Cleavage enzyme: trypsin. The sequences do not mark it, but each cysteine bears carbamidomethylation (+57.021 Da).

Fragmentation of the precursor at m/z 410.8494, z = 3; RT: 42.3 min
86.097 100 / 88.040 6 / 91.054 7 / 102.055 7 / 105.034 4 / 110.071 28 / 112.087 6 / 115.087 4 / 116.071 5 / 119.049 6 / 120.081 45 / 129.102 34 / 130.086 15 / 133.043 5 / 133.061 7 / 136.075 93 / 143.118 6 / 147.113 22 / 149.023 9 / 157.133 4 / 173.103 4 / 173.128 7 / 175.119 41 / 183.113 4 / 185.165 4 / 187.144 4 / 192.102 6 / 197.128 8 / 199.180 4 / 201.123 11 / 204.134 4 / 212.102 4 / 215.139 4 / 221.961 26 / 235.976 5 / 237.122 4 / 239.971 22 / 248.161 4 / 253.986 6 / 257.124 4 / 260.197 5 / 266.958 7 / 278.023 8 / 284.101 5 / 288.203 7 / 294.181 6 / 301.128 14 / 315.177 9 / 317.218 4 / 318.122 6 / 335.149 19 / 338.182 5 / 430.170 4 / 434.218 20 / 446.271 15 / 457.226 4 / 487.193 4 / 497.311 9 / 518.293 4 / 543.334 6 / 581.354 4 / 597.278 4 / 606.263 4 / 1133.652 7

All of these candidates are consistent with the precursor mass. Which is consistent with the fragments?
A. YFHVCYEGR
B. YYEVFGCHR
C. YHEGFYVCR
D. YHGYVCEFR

C, i.e. YHEGFYVCR.

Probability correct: 99%
Ions assigned: 102.055 [imm. E], 110.071 [imm. H], 112.087 [imm. R-17], 120.081 [imm. F], 133.043 [imm. C(cam)], 136.075 [imm. Y], 175.119 [y1], 301.128 [b2], 318.122 [y2-17], 335.149 [y2], 430.170 [b3], 434.218 [y3], 487.193 [b4], 597.278 [y4]